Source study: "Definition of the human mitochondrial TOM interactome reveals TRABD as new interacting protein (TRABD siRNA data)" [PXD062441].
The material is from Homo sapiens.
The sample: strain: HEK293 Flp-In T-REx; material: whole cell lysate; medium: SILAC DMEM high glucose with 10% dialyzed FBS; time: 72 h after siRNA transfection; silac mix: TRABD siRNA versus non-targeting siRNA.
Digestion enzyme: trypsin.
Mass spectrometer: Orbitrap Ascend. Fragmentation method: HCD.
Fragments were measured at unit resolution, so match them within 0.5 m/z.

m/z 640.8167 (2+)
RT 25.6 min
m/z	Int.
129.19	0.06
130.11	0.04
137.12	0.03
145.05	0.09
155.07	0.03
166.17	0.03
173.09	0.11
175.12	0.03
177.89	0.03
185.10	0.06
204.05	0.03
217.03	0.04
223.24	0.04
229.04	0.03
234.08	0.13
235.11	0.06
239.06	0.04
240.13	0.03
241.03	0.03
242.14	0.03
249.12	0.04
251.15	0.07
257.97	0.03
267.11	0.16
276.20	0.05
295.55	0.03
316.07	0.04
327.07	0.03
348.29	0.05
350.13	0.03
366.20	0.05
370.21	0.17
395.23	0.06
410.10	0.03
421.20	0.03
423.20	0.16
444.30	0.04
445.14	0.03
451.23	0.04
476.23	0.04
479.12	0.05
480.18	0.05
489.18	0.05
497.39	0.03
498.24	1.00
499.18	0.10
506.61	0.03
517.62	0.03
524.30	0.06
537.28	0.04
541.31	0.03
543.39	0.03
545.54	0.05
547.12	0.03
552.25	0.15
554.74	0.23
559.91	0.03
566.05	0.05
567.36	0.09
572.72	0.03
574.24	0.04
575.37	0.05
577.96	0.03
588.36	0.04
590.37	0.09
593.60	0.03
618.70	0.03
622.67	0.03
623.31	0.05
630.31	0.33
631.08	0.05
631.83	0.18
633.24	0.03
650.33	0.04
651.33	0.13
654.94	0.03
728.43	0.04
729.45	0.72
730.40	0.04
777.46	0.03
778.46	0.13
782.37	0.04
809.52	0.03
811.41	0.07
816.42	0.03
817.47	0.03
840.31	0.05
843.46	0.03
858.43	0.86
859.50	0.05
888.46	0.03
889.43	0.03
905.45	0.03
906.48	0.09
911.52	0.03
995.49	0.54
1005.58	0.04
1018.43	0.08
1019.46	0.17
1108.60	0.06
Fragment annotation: 145.05 [a2]; 155.07 [b2-H2O]; 173.09 [b2]; 185.10 [y1]; 242.14 [y2]; 370.21 [y3]; 395.23 [a4]; 423.20 [b4]; 498.24 [y8++]; 524.30 [a5]; 552.25 [b5]; 554.74 [y9++]; 590.37 [y10++]; 630.31 [y5]; 631.83 [p-H2O++]; 633.24 [b6-H2O]; 651.33 [b6]; 729.45 [y6]; 730.40 [y6 iso1]; 782.37 [b7]; 858.43 [y7]; 859.50 [y7 iso1]; 911.52 [b8]; 995.49 [y8]; 1108.60 [y9]
Potential peptides:
  TAIHEVMEQGR[+10.0083]	almost certain
PTMs: a heavy SILAC label on R11
Backbone bonds with an ion: 10 of 10
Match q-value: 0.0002